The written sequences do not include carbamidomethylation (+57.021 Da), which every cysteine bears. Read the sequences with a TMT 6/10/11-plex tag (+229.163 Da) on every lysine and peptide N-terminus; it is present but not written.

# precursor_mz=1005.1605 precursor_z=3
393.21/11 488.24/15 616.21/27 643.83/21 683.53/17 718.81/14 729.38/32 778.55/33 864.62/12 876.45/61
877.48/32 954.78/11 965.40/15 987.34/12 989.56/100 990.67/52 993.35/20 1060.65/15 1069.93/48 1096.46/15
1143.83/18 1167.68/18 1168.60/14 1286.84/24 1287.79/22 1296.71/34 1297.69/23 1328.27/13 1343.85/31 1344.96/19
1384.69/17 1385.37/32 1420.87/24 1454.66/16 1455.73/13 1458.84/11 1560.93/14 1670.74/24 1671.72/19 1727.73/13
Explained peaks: y4 at 488.24 | y5 at 616.21 | y6 at 729.38 | y7 at 876.45 | y8 at 989.56 | y11 at 1286.84 | y11^2 at 643.83 | y12 at 1343.85 | y13 at 1458.84 | b1 at 393.21 | b5 at 965.40 | b6 at 1096.46 | b7 at 1167.68 | b8 at 1296.71 | b10 at 1454.66 | b11^2 at 778.55 | b12 at 1670.74 | b13 at 1727.73 | b13^2 at 864.62 | b17^2 at 1069.93 | b21^2 at 1328.27 | b22^2 at 1384.69 | b15-18^2 at 954.78 | b17-18^2 at 1060.65 | y7 isotope at 877.48 | y8 isotope at 990.67 | b7 isotope at 1168.60 | y11 isotope at 1287.79 | b8 isotope at 1297.69 | y12 isotope at 1344.96 | b10 isotope at 1455.73 | b12 isotope at 1671.72
Sequence: YPWCEMAESATN[+0.9840]GPTVLFLQELAR
ID confidence: 0.98
Alternatives: n/a
Elemental formula: C132[13C]4H206N31[15N]O41S2
Theoretical neutral mass: 3012.4564 Da
Error: +1.1 ppm
Matched intensity: 84%
Bonds covered: 16 of 23
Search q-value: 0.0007
Taxon: Paratrimastix pyriformis
Measured neutral mass: 3012.460 Da

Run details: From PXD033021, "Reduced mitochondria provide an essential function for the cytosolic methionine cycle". Species: Paratrimastix pyriformis. Experimental condition: material: cells; tmt channels: differential centrifugation subcellular fractions (LOPIT). The proteins underwent trypsin digestion. MS2 spectra: CID, acquired on Orbitrap Fusion. Fragment masses are of low resolution, good to about 0.5 m/z.